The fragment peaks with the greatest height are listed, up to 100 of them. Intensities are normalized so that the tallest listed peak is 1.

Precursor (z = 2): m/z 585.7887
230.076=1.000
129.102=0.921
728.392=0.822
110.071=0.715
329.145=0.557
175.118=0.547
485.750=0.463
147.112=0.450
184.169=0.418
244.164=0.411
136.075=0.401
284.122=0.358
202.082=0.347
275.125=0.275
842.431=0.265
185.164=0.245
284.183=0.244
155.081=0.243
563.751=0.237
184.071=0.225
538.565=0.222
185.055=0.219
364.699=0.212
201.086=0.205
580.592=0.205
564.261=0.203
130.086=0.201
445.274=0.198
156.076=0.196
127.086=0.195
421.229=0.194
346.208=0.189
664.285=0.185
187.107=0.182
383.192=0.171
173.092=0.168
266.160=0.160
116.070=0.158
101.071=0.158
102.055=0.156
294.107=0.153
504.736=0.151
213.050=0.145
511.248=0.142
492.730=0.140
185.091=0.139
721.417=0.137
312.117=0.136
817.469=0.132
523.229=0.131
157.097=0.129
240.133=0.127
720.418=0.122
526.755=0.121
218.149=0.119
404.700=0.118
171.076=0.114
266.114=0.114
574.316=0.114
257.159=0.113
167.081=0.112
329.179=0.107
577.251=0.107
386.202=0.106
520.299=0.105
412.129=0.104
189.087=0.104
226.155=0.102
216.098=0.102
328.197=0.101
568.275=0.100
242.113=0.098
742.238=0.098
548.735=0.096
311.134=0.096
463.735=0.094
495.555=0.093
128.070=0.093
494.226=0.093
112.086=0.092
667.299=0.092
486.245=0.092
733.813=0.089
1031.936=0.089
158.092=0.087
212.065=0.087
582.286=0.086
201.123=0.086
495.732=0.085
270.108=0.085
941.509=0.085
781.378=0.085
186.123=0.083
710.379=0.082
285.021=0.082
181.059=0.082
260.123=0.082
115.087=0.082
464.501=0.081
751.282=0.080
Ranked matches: {"NDVNPGEVQAK": "very high"}
Elemental formula: C48H79N15O19; Monoisotopic mass: 1169.5677 Da; Error: -4.1 ppm; Explained intensity: 39%; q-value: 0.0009; Neutral mass: 1169.563 Da; Order not shown by the fragments: N1-D2, P5-G6
Peak identities: Imm-Q at 101.071, Imm-E at 102.055, y1-H2O at 129.102, y1-NH3 at 130.086, y1 at 147.112, y2-NH3 at 201.123, a2 at 202.082, b2-H2O at 212.065, b2-NH3 at 213.050, y2 at 218.149, b2 at 230.076, int. PGE-H2O at 266.114, int. PGE at 284.122, b3-H2O at 311.134, b3-NH3 at 312.117, y3-H2O at 328.197, b3 at 329.145, y3-NH3 at 329.179, y3 at 346.208, y7++ at 364.699, int. PGEV at 383.192, y4 at 445.274, int. PGEVQ at 511.248, y5 at 574.316, int. PGEVQA at 582.286, y7-H2O at 710.379, y7 at 728.392, y8 at 842.431, y9 at 941.509

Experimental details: Protease: trypsin. Fragmentation by HCD; spectra measured on Q Exactive.